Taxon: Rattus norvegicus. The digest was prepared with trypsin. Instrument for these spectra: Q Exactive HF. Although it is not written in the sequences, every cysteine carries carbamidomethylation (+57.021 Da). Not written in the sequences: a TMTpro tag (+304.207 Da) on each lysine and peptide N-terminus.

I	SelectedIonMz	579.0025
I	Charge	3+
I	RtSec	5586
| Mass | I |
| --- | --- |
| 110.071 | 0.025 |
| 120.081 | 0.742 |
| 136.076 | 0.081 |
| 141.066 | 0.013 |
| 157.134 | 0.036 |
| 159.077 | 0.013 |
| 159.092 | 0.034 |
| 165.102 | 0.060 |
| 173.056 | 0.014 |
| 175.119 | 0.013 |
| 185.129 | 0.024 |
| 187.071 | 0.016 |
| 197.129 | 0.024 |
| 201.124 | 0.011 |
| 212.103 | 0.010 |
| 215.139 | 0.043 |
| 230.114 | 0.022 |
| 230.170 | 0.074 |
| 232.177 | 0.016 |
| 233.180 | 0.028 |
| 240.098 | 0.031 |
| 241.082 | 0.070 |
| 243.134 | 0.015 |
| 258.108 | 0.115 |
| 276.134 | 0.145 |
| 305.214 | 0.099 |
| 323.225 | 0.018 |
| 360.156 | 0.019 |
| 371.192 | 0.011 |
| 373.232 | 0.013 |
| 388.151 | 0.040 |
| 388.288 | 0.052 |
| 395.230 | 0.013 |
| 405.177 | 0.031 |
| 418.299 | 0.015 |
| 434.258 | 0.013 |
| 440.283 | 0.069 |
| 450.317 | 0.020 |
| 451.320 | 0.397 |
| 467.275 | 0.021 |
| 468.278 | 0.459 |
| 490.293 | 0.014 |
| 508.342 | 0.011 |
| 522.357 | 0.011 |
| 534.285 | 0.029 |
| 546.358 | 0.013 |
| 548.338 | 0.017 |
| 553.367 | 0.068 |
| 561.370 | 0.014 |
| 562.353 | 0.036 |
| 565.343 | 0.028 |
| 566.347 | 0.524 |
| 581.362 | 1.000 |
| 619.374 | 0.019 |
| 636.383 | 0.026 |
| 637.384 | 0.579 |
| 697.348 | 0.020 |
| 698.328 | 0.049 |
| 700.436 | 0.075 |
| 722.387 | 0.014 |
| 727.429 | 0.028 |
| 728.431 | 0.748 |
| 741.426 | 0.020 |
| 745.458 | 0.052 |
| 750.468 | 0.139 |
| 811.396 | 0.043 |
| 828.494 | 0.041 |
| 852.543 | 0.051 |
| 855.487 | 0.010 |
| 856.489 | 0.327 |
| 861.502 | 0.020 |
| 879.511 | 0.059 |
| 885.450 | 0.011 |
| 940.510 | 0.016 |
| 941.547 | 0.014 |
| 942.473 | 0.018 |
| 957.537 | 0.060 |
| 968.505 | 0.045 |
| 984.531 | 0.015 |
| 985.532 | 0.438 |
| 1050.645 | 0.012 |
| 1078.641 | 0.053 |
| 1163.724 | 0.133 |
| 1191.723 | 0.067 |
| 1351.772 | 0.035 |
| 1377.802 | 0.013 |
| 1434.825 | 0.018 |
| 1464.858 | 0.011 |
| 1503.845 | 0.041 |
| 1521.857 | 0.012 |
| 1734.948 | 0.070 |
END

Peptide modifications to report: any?
No, none.

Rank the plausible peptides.
1. YIFQELADK 0.99

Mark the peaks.
581.36  b(2)
728.43  b(3)
120.08  imm F
637.38  y(3)
566.35  y(2)
468.28  b(1)
985.53  b(5)
451.32  y(1)
856.49  b(4)
276.13  int FQ
750.47  y(4)
258.11  int QE
305.21  whole tag
136.08  imm Y
700.44  a(3)
440.28  a(1)
553.37  a(2)
957.54  a(5)
879.51  y(5)
968.51  b(5)-NH3
215.14  int EL-CO
828.49  a(4)
157.13  int LA-CO
240.10  int QE-H2O
405.18  int FQE
185.13  int LA
230.11  int QE-CO
861.50  y(5)-H2O
619.37  y(3)-H2O
548.34  y(2)-H2O
187.07  int AD
243.13  int EL
159.08  int AD-CO
371.19  int QEL